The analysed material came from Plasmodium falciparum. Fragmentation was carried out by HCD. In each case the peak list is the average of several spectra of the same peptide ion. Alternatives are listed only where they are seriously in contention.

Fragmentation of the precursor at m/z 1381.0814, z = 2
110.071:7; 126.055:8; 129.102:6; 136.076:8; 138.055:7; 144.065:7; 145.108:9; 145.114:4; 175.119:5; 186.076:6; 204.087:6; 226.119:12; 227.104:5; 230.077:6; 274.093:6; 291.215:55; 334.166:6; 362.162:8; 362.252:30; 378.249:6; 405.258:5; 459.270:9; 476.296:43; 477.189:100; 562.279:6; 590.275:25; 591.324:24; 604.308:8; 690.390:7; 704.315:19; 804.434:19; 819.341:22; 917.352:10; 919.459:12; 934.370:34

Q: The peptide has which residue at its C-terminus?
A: Lysine, K.

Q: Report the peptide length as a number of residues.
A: It has 21 residues.

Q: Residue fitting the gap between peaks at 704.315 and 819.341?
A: For a gap of 115.026, the match is aspartate (D), with residue mass 115.027.

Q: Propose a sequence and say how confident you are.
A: {"[iTRAQ4plex]-GC[Carbamidomethyl]DINDDLC[Carbamidomethyl]YNENDDNVDNAK[iTRAQ4plex]": "high"}

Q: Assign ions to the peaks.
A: 136.08 (Imm-Y), 145.11 (cleaved tag), 230.08 (ND internal), 291.22 (y1), 334.17 (a2), 362.16 (b2), 362.25 (y2), 459.27 (y3-NH3), 476.30 (y3), 477.19 (b3), 562.28 (a4), 590.28 (b4), 591.32 (y4), 690.39 (y5), 704.32 (b5), 804.43 (y6), 819.34 (b6), 919.46 (y7), 934.37 (b7)